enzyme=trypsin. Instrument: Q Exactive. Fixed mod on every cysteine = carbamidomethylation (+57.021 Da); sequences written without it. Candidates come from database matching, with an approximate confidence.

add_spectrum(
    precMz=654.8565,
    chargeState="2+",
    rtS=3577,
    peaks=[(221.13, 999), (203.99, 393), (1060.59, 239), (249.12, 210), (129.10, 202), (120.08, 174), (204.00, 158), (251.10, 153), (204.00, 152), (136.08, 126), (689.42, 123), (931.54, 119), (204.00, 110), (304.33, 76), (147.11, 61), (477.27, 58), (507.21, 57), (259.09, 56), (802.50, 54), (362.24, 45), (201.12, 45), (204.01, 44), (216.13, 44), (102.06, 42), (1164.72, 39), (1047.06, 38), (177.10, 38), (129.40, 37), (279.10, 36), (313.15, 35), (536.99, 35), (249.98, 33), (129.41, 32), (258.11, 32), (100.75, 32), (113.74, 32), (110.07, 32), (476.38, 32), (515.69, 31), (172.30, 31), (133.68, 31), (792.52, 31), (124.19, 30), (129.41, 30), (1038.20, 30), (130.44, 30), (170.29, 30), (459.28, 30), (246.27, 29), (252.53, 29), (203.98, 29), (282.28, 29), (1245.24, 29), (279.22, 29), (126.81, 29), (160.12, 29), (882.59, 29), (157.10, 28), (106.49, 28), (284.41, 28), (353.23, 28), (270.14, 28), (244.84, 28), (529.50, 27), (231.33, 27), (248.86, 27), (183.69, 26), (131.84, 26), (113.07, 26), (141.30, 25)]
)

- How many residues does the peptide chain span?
  It contains 11 residues.

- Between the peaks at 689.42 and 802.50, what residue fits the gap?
  The gap amounts to 113.08; the matching residue is leucine or isoleucine (L/I) at residue mass 113.08.

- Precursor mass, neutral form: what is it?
  From (m/z − 1.00728) × 2 we get 1307.698 Da.

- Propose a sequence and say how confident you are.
  TFEEIVLDSKK
Match probability: 0.99
Next best: none found

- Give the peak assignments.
  147.11 y1+, 362.24 y3+, 477.27 y4+, 689.42 y6+, 802.50 y7+, 931.54 y8+, 1060.59 y9+, 249.12 b2+, 507.21 b4+, 129.10 y1-H2O+, 221.13 a2+, 216.13 int SK, 259.09 int EE, 102.06 imm. E, 120.08 imm. F